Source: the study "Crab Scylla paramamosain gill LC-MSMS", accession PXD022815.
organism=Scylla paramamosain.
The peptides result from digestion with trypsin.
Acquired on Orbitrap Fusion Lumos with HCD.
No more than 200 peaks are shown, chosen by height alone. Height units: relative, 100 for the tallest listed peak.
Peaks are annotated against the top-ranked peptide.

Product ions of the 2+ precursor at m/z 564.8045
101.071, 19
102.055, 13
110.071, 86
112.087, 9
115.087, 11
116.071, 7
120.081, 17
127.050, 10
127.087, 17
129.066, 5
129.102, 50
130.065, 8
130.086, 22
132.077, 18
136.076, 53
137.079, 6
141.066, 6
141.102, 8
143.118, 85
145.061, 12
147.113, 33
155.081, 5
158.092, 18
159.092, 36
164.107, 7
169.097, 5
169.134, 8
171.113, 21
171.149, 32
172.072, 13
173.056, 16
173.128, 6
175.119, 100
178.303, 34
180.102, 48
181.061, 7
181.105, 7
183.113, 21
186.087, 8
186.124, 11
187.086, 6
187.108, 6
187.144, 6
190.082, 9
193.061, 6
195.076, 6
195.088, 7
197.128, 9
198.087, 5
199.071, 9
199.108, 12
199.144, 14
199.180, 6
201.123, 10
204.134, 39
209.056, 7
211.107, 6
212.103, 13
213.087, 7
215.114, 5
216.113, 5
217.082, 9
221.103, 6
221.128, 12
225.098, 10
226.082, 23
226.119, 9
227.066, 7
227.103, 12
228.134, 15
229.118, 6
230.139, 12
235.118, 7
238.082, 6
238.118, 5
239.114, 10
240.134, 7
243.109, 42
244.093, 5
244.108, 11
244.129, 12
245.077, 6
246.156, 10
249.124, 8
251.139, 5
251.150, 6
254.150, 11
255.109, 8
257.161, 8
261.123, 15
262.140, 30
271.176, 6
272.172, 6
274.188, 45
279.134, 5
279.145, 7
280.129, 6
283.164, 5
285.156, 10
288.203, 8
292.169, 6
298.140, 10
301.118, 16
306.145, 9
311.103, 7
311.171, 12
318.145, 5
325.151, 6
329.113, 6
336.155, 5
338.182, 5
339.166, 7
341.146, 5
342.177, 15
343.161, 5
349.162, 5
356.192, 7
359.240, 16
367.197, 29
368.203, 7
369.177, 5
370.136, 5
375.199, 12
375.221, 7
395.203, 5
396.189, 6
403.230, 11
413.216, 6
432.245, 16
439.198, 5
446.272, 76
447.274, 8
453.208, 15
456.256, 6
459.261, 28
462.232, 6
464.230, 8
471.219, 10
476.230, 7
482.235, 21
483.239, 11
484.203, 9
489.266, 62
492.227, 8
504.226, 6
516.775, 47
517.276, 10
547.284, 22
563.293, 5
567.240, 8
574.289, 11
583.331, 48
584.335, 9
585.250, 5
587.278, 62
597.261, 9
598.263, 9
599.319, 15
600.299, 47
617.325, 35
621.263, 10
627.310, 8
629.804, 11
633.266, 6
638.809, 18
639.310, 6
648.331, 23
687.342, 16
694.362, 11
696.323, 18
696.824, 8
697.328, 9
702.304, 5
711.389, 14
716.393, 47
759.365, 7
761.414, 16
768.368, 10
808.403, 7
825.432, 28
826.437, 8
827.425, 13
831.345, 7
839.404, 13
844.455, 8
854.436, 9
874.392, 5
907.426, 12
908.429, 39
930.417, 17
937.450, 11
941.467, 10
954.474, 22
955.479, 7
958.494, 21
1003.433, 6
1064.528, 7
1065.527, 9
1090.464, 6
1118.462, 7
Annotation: y1 147.113; y2 262.140; y3 375.221; y4 432.245; y5 489.266; y6 617.325; y7 716.393; y8 844.455; y9 958.494; b2 171.113; b3 285.156; b4 413.216; y1-H2O 129.102; y1-NH3 130.086; y2-H2O 244.129; y6-H2O 599.319; y6-NH3 600.299; y8-NH3 827.425; y9-NH3 941.467; b4-H2O 395.203; b4-NH3 396.189; a2 143.118; a3 257.161; int GGL 228.134; int QGG 243.109; int NQV 342.177; int GGLD 343.161; int INQ 356.192; imm(Q) 101.071
Candidates, best first:
  GINQVQGGLDK (99%)
Elemental formula: C47H81N15O17
Intensity explained: 23%
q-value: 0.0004
Neutral mass: 1127.594 Da
Order taken from the database: G1-I2
Likely co-fragmented peptide: DGQDEDDRLTGSEVR/3 at m/z 564.59, with b2 173.056; y1 175.119; y2 274.188; y3 403.230; y5 547.284; y6 648.331; y7 761.414